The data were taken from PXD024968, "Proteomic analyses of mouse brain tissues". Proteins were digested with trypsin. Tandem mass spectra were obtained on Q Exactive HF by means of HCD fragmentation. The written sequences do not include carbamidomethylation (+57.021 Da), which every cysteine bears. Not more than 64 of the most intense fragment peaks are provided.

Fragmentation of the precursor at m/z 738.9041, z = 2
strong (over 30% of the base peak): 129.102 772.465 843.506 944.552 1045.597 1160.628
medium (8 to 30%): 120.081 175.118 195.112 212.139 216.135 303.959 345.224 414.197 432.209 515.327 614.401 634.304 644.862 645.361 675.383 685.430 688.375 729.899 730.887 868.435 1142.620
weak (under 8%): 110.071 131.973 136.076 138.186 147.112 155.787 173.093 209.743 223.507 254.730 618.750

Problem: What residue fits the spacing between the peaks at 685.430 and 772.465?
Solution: The separation is 87.035, consistent with serine (S) at residue mass 87.032.

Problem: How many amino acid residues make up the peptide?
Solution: The peptide is 15 residues long.

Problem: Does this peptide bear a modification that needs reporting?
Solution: No, there is none to report.

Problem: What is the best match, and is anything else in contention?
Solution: TSKDTTASAVAVGLR (confident)

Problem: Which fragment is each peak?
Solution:
mz,ion
175.118,y1
345.224,y3
515.327,y5
614.401,y6
685.430,y7
772.465,y8
843.506,y9
944.552,y10
1045.597,y11
1160.628,y12
644.862,y13^2+
688.375,y14^2+
432.209,b4
634.304,b6
1142.620,y12-18
414.197,b4-18
729.899,p-18^2+
173.093,int(TA)
216.135,int(SK)
645.361,y13^2+ isotope

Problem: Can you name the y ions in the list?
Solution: y1, y3, y5, y6, y7, y8, y9, y10, y11, y12, y13 and y14.

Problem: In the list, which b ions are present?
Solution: b4 and b6.

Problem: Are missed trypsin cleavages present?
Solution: Yes, 1; the enzyme did not cut after K3.